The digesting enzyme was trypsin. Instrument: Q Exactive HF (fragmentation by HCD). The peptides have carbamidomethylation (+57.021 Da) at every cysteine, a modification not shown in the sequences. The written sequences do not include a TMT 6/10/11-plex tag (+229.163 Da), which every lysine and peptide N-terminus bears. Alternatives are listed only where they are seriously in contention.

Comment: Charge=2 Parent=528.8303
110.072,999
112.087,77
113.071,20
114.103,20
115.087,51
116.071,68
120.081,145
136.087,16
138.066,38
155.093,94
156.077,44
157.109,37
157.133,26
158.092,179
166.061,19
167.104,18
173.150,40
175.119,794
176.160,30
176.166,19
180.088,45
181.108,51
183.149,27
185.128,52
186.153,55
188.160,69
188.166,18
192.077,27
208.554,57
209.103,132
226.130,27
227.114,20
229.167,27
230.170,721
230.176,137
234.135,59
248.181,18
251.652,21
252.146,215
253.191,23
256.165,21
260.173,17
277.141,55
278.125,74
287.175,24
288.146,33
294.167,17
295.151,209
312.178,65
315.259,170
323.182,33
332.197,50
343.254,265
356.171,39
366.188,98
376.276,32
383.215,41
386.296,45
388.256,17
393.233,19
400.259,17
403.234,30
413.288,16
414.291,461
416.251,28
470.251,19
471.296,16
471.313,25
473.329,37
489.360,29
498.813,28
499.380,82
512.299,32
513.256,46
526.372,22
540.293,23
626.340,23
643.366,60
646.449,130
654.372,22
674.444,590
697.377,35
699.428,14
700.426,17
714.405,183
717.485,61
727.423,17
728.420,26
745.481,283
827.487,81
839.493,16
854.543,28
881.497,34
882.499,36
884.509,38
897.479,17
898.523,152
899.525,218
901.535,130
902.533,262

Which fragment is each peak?
- 175.119: y1
- 312.178: y2
- 383.215: y3
- 643.366: y5
- 714.405: y6
- 343.254: b1
- 414.291: b2
- 674.444: b4
- 745.481: b5
- 157.109: y1-H2O
- 158.092: y1-NH3
- 294.167: y2-H2O
- 295.151: y2-NH3
- 366.188: y3-NH3
- 513.256: y4-NH3
- 626.340: y5-NH3
- 697.377: y6-NH3
- 315.259: a1
- 386.296: a2
- 499.380: a3
- 646.449: a4
- 717.485: a5
- 157.133: internal AL-CO
- 181.108: internal AH-CO
- 185.128: internal AL
- 209.103: internal AH
- 332.197: internal ALF
- 356.171: internal FAH
- 403.234: internal ALFA
- 110.072: imm. H
- 112.087: imm. R-NH3
- 120.081: imm. F
- 230.170: tag ion

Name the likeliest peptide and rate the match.
LALFAHR, 90%

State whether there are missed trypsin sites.
Zero.

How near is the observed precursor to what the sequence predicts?
Compared with the calculated m/z (528.8294), the error amounts to +1.7 ppm.